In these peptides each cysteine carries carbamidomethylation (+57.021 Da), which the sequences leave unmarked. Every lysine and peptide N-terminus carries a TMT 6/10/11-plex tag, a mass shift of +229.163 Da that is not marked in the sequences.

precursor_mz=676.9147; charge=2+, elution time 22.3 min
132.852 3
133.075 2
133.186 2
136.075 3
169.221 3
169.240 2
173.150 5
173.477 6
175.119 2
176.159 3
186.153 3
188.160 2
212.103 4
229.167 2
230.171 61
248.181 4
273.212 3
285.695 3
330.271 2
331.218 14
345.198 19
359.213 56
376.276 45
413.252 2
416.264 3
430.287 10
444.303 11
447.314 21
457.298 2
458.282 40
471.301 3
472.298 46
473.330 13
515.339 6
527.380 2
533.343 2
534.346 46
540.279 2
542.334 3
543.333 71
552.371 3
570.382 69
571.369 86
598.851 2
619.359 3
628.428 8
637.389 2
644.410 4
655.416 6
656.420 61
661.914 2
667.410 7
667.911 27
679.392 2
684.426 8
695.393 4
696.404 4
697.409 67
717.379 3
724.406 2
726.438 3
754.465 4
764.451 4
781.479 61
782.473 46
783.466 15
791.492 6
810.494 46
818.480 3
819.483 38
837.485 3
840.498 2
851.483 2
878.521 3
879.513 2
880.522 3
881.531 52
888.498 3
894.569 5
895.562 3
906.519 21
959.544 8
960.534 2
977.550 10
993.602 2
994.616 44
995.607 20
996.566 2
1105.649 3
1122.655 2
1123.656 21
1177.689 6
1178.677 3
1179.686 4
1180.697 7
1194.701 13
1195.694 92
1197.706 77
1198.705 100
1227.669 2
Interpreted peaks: 136.075 [imm Y]; 230.171 [cleaved tag]; 331.218 [a1]; 359.213 [b1]; 376.276 [y1]; 430.287 [y2-17]; 444.303 [a2]; 447.314 [y2]; 472.298 [b2]; 515.339 [a3]; 534.346 [y3]; 543.333 [b3]; 628.428 [a4]; 656.420 [b4]; 667.911 [precursor-18^2]; 697.409 [y4]; 791.492 [a5]; 810.494 [y5]; 819.483 [b5]; 878.521 [a6]; 881.531 [y6]; 888.498 [b6-18]; 906.519 [b6]; 959.544 [b7-18]; 977.550 [b7]; 994.616 [y7]
ID: ELALYSAK 0.99
PTMs: only the fixed ones; Formula: C57[13C]8H107N11[15N]2O17; Calculated monoisotopic mass: 1351.8117 Da; Error: +2.3 ppm; Bond coverage: 7 of 7; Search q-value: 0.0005; Protein match: 14-3-3-like protein (erb14, Q7X7A7); Measured neutral mass: 1351.815 Da; Order not fixed by the main ion series: none

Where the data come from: The sample under study is from Chlamydomonas reinhardtii. Sample details: material: extracellular vesicles from culture medium. Proteins were proteolysed with trypsin. The peptide ions were fragmented by HCD; the mass spectrometer was Orbitrap Fusion.